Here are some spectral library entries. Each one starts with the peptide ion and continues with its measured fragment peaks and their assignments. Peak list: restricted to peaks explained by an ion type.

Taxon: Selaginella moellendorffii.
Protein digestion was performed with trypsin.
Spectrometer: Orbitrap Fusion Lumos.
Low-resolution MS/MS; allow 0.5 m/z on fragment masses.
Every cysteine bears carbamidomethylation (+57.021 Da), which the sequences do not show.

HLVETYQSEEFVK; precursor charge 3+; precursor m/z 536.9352
363.49 453 b6-H2O^2
427.46 203 b7-H2O^2
436.48 460 b7^2
515.50 221 y8^2
531.21 323 prec-H2O^3
580.44 410 b5
651.51 314 y5
732.19 972 b12^2
738.52 999 y6
739.49 522 y6 M+1
743.53 341 b6
866.62 459 y7
Match probability: 99%